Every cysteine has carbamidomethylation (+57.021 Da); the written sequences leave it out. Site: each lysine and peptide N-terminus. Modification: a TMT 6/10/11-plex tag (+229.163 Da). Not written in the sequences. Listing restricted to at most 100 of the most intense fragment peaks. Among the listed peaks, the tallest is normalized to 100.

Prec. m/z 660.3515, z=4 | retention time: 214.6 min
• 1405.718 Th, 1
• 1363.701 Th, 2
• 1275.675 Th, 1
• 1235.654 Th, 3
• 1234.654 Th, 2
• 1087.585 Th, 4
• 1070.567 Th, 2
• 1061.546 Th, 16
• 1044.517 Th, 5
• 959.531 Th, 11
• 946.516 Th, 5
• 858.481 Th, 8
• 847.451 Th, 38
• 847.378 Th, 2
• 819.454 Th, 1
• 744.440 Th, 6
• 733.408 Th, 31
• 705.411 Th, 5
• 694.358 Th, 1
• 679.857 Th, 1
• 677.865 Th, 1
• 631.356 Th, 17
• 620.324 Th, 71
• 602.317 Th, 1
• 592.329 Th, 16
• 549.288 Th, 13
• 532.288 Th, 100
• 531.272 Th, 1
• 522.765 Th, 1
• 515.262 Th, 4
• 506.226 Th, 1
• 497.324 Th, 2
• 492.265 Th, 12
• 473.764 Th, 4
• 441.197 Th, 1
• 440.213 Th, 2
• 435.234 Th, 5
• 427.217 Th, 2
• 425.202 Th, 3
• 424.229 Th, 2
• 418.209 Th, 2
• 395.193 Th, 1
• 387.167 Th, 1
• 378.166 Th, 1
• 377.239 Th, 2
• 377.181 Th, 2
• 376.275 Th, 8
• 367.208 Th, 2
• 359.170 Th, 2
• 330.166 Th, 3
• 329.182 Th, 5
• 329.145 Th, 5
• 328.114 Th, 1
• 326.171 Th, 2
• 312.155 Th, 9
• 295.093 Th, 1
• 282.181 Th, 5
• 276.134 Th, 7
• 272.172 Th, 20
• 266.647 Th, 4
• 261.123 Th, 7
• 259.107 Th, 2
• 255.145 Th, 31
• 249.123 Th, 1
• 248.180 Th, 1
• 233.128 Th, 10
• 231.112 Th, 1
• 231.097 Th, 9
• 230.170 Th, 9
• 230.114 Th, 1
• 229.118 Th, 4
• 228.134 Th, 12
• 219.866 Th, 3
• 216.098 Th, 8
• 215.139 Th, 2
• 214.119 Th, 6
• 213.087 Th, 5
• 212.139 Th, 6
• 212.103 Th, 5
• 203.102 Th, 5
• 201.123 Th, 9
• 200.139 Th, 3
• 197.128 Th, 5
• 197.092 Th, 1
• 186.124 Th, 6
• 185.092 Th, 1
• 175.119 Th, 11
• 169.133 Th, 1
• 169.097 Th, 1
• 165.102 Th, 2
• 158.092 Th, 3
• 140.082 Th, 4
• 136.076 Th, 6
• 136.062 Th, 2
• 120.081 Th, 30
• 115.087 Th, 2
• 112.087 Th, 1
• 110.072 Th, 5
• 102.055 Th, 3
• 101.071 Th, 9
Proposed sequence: FDGALNVDLTEFQTNLVPYPR
Certainty: high
Mods: only the fixed ones; Molecular formula: C118[13C]4H185N28[15N]O36; Mass error: +4.8 ppm; Cleavages seen: 19 of 20; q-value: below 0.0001
Peak labels:
175.119  y1
272.172  y2
435.234  y3
532.288  y4
266.647  y4^2
631.356  y5
744.440  y6
858.481  y7
959.531  y8
1087.585  y9
1234.654  y10
1363.701  y11
377.239  b1
492.265  b2
549.288  b3
620.324  b4
733.408  b5
847.451  b6
946.516  b7
1061.546  b8
1275.675  b10
158.092  y1-NH3
255.145  y2-NH3
418.209  y3-NH3
515.262  y4-NH3
1070.567  y9-NH3
531.272  b3-H2O
602.317  b4-H2O
1044.517  b8-NH3
592.329  a4
705.411  a5
819.454  a6
169.133  int. VP-CO
186.124  int. NV-CO
197.128  int. VP
200.139  int. LN-CO
201.123  int. DL-CO
203.102  int. TE-CO
212.103  int. QT-H2O
213.087  int. TE-H2O
214.119  int. NV
215.139  int. LT
216.098  int. TN
228.134  int. LN
229.118  int. DL
230.114  int. QT
231.097  int. TE
233.128  int. PY-CO
261.123  int. PY
276.134  int. FQ
312.155  int. DLT-H2O
329.145  int. NVD
329.182  int. TNL
330.166  int. DLT
359.170  int. FQT-H2O
377.181  int. FQT
378.166  int. TEF
506.226  int. TEFQ
101.071  immonium Q
102.055  immonium E
112.087  immonium R-NH3
120.081  immonium F
136.076  immonium Y
230.170  intact tag

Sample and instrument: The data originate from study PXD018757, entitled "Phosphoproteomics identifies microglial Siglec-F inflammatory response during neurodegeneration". Source organism: Mus musculus. Sample conditions: method: TMT labelled, phosphopeptide enrichment, LC-MS/MS. Enzyme used for proteolysis: trypsin. Which fragmentation method? HCD.